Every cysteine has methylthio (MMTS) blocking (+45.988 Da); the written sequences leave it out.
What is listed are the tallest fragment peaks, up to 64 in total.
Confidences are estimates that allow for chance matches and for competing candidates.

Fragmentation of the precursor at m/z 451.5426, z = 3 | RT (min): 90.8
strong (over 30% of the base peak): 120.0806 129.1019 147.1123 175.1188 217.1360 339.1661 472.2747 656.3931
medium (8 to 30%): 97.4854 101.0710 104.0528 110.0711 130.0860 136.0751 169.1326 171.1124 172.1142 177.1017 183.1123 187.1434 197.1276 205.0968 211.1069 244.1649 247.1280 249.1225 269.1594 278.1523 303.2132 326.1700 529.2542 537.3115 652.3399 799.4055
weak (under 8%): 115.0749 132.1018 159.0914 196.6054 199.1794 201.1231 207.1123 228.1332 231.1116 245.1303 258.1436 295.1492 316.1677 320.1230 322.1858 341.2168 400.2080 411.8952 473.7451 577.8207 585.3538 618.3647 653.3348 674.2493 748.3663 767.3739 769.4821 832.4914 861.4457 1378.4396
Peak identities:
mz,ion
175.1188,y1
303.2132,y2
537.3115,y4
269.1594,y4(2+)
652.3399,y5
799.4055,y6
400.2080,y6(2+)
473.7451,y7(2+)
529.2542,y8-H2O(2+)
120.0806,imm. F
Peptide matches:
1. CKEFFDSFKR, firm, 98%
Elemental formula: C61H89N15O16S2 | Bonds covered: 6 of 9 | Precursor neutral mass: 1351.606 Da | Order taken from the database: C1-E3, S7-F8

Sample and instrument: Biological source: Saccharomyces cerevisiae. Sample conditions: material: whole cell lysate, affinity pulldown eluate; medium: YPD; time: mid-exponential phase. Proteins were digested with trypsin. Mass spectrometer used: Q Exactive.